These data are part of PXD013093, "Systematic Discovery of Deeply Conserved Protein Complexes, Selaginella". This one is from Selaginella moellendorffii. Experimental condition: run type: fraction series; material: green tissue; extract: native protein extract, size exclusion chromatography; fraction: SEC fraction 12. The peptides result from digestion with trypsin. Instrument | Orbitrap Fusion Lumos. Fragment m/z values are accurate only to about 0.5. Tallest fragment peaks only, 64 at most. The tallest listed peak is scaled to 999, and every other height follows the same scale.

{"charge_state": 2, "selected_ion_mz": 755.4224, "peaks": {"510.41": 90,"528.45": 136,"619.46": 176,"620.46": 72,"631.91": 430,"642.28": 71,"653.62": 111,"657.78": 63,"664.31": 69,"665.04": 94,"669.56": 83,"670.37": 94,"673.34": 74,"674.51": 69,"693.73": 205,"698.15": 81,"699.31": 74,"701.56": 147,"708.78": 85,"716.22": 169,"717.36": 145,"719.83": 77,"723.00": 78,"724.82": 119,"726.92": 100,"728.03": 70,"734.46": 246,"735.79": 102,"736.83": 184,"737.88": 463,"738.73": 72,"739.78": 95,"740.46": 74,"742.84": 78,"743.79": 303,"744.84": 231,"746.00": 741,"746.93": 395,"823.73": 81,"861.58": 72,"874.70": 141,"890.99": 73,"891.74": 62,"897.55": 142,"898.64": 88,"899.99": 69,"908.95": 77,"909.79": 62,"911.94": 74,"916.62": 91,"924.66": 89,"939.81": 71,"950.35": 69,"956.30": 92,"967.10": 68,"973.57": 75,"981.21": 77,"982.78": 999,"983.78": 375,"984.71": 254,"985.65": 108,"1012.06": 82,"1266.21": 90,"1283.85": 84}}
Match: TAAQGVPVSPLSQVR
ID confidence: medium, 80%
Neutral mass: 1508.830 Da
Matched peaks: 510.41 = b6-H2O, 528.45 = b6, 669.56 = y13++, 746.00 = precursor-H2O++, 982.78 = y9, 983.78 = y9 iso1